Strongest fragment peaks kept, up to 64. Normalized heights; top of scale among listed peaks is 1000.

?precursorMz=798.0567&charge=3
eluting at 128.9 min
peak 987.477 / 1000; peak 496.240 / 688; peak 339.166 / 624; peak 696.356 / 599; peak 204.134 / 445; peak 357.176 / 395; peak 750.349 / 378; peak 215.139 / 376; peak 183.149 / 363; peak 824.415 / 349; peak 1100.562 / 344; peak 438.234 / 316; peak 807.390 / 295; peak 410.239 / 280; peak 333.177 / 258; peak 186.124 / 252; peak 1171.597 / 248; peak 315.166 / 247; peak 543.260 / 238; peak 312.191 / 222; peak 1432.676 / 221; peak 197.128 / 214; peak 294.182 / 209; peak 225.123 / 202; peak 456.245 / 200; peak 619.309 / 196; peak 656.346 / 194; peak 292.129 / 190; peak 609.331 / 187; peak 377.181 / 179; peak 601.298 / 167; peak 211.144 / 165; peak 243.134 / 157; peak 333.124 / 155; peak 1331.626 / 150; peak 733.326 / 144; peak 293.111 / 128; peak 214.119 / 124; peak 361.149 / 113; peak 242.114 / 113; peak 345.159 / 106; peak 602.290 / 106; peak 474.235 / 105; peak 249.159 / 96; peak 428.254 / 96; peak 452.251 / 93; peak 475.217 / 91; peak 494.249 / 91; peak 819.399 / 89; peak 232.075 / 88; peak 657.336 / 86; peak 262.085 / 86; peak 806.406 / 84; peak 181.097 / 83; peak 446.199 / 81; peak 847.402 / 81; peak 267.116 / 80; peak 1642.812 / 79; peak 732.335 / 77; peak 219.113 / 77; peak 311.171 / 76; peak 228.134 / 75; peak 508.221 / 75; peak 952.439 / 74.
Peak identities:
* 183.149 = int(PI-CO)
* 186.124 = y2-H2O
* 204.134 = y2
* 211.144 = int(PI)
* 214.119 = int(NV)
* 215.139 = a2
* 225.123 = b2-H2O
* 228.134 = int(LN)
* 232.075 = int(C(cam)A)
* 243.134 = b2
* 262.085 = int(TC(cam))
* 292.129 = int(YQ)
* 293.111 = int(YE)
* 294.182 = int(PIT-H2O)
* 312.191 = int(PIT)
* 315.166 = y3-H2O
* 333.124 = int(TC(cam)A)
* 333.177 = y3
* 339.166 = b3-H2O
* 345.159 = int(C(cam)AI)
* 357.176 = b3
* 377.181 = int(NVY)
* 438.234 = b4-H2O
* 456.245 = b4
* 496.240 = y4
* 508.221 = int(NVYM)
* 543.260 = int(PITC(cam)A)
* 601.298 = b5-H2O
* 619.309 = b5
* 656.346 = int(PITC(cam)AI)
* 696.356 = y6
* 732.335 = b6-H2O
* 733.326 = b6-NH3
* 750.349 = b6
* 806.406 = y7-H2O
* 807.390 = y7-NH3
* 824.415 = y7
* 847.402 = b7
* 987.477 = y8
* 1100.562 = y9
* 1171.597 = y10
* 1331.626 = y11
* 1432.676 = y12
* 1642.812 = y14
Ranking:
- ELNVYMPITC(cam)AIYQSIYEGK	high, 99%
Mods: carbamidomethylation on C10; Formula: C108H166N24O33S2; Calculated monoisotopic mass: 2391.1491 Da; Error: -0.3 ppm; Cleavages seen: 16 of 19; Source protein: Glycerol-3-phosphate dehydrogenase [NAD(P)+] (gpsA, Q93D83); Residues: 298-317; Precursor neutral mass: 2391.148 Da

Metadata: The origin of the sample is Streptococcus mutans serotype C. Conditions of this sample: material: cytoplasmic membrane; medium: Terleckyj defined medium; genotype: wild type. The proteins underwent trypsin digestion. The instrument used was Q Exactive HF.